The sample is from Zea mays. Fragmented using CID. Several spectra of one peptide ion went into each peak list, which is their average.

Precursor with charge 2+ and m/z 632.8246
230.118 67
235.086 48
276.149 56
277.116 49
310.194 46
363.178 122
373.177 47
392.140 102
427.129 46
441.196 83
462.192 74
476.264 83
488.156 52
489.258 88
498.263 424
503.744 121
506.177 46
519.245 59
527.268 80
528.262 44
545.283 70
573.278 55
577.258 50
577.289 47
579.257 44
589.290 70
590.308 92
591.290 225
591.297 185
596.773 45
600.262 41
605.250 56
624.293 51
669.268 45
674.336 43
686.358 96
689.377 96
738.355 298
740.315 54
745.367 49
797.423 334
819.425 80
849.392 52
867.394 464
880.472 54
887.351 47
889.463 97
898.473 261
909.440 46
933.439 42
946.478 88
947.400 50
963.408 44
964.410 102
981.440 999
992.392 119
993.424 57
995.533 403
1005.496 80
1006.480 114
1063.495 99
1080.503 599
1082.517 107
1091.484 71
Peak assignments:
276.149,y2
363.178,y3
476.264,y4
591.297,y5
738.355,y6
867.394,y7
981.440,y8
1080.503,y9
527.268,b5
674.336,b6
573.278,y5-18
849.392,y7-18
963.408,y8-18
964.410,y8-17
1063.495,y9-17
624.293,precursor-17^2
277.116,internal-EF
392.140,internal-EFD
506.177,internal-NEFD
528.262,b5 13C
Call: ALVNEFDLSEK
How sure: 99%
Modifications: none; Molecular formula: C56H89N13O20; Calculated mass: 1263.6347 Da; Share of listed intensity explained: 45%; Residues the ladder does not order: A1-L2, E10-K11